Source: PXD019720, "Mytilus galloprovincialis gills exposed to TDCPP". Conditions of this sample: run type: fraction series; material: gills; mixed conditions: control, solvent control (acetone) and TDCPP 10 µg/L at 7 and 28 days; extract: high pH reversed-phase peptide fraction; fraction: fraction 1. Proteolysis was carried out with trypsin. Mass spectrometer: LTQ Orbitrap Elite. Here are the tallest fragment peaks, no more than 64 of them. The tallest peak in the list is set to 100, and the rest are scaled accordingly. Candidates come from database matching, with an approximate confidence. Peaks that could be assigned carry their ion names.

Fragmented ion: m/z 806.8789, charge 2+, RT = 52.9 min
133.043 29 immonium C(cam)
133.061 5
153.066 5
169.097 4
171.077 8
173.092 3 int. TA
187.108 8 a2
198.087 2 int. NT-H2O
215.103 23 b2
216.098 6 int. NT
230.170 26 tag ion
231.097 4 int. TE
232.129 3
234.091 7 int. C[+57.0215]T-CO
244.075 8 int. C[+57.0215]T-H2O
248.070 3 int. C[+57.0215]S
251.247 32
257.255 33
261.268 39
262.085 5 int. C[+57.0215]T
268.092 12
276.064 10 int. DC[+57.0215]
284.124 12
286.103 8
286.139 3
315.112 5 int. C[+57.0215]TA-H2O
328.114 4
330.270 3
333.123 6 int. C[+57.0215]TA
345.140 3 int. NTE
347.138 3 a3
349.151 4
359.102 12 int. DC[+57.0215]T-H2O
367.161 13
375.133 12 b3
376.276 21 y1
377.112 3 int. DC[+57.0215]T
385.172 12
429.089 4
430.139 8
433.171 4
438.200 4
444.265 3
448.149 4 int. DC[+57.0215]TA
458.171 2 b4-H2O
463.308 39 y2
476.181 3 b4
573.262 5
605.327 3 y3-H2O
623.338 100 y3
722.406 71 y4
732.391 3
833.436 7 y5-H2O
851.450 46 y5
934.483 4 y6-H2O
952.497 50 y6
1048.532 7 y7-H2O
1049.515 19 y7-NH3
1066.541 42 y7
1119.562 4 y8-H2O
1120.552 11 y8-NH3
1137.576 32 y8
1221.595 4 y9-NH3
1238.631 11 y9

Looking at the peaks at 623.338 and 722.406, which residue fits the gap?
The spacing of 99.068 matches valine (V), whose residue mass is 99.068.

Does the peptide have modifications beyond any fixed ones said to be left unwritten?
Yes. On the peptide: carbamidomethylation on C3, carbamidomethylation on C10 and a TMT 6/10/11-plex tag on K12.

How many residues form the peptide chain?
It contains 12 residues.

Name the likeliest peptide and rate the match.
1) VDC[+57.0215]TANTEVC[+57.0215]SK[+229.1629]	high, 99%